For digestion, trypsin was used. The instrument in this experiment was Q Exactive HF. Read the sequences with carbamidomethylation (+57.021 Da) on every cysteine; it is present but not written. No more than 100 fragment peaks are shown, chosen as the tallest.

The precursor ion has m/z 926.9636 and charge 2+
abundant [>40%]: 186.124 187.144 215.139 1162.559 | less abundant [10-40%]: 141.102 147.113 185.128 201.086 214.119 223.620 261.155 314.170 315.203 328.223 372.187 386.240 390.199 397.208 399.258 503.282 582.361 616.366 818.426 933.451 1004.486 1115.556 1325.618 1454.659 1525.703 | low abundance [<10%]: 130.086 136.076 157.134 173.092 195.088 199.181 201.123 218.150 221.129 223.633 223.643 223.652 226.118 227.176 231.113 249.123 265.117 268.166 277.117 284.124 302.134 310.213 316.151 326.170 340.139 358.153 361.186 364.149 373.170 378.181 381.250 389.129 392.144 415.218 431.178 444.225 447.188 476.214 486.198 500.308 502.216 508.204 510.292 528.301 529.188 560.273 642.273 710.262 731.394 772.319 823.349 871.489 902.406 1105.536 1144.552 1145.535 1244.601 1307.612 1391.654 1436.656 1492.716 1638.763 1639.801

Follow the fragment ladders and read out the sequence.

The neutral mass is 1851.913 Da for the 2+ precursor at m/z 926.9636.

Starting from water plus a proton (19.018), the y series reads from the C-terminus:
y1 147.113: +128.095 = K
y2 261.155: +114.042 = N
y3 390.199: +129.044 = E
y4 503.282: +113.083 = L/I
y5 616.366: +113.084 = L/I
y6 731.394: +115.028 = D
y7 818.426: +87.032 = S
y8 933.451: +115.025 = D
y9 1004.486: +71.035 = A
y10 1105.536: +101.050 = T
y11 1162.559: +57.023 = G
y12 1325.618: +163.059 = Y
y13 1454.659: +129.041 = E
y14 1525.703: +71.044 = A
Between the last y ion and the whole peptide (MH+): 327.22 = a gap, not read here

Beginning at a proton (1.007), read the b ions from the N-terminus:
b2 215.139: +214.132 = perhaps L/I + T (order unknown)
b3 328.223: +113.084 = L/I
b4 399.258: +71.035 = A
b5 528.301: +129.043 = E

Combined: <gap 214.132>LAEYGTADSDLLENK. These steps give only the mass of each gap. L = Leu or Ile.

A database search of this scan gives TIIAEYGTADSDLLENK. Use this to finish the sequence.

TI accounts for the 214.132 gap (calc. 214.132).
Peptide mass: 1851.910 Da (calculated).

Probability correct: 99%
Labelled peaks:
147.113 y1 +K
261.155 y2 +N
390.199 y3 +E
503.282 y4 +L
616.366 y5 +L
731.394 y6 +D
818.426 y7 +S
933.451 y8 +D
1004.486 y9 +A
1105.536 y10 +T
1162.559 y11 +G
1325.618 y12 +Y
1454.659 y13 +E
1525.703 y14 +A
215.139 b2 +TI
328.223 b3 +I
399.258 b4 +A
528.301 b5 +E
130.086 y1-17
372.187 y3-18
373.170 y3-17
1144.552 y11-18
1145.535 y11-17
1307.612 y12-18
1436.656 y13-18
310.213 b3-18
381.250 b4-18
510.292 b5-18
187.144 a2
500.308 a5
157.134 internal IA-28
173.092 internal TA
185.128 internal IA
199.181 internal II-28
201.086 internal AE
227.176 internal II
314.170 internal IAE
316.151 internal SDL
364.149 internal AEY
389.129 internal ADSD
431.178 internal DSDL
136.076 Imm-Y